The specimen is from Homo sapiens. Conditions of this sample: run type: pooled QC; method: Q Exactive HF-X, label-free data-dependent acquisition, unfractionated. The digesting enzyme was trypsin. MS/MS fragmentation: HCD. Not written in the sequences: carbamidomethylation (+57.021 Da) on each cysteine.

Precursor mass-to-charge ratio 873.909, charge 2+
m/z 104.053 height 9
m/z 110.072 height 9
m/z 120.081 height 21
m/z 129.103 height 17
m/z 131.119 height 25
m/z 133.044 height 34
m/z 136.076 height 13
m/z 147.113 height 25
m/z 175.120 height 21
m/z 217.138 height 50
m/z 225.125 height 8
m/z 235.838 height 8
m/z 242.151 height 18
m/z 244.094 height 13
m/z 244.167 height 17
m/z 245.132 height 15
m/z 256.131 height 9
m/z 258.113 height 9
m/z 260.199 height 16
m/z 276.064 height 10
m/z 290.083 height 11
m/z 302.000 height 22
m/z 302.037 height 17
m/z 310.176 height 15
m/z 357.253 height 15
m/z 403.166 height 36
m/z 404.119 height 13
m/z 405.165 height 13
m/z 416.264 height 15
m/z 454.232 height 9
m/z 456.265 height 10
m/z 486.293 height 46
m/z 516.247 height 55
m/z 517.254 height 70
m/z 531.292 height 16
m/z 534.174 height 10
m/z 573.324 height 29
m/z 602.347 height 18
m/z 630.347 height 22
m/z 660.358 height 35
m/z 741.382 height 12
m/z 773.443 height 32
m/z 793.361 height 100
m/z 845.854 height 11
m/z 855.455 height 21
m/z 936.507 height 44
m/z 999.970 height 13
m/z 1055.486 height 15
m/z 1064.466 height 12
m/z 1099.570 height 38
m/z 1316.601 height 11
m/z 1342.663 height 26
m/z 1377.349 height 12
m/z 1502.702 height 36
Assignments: 104.053 [immonium M]; 129.103 [y1-H2O+]; 133.044 [immonium C(cam)]; 136.076 [immonium Y]; 147.113 [y1+]; 217.138 [a2+]; 245.132 [b2+]; 260.199 [y2+]; 405.165 [b3+]; 486.293 [y4+]; 573.324 [y5+]; 660.358 [y6+]; 773.443 [y7+]; 936.507 [y8+]; 1099.570 [y9+]; 1342.663 [y11+]; 1502.702 [y12+]
Suggested sequence: MLCDQYYLSSPELK
How sure: 99%
Monoisotopic mass: 1745.8004 Da
Intensity explained: 40%
Bonds covered: 10 of 13
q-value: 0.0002
Protein match: [Pyruvate dehydrogenase (acetyl-transferring)] kinase isozyme 4, mitochondrial (PDK4, Q16654)
Observed mass: 1745.803 Da
Order not fixed by the main ion series: M1-L2, D4-Q5, P11-E12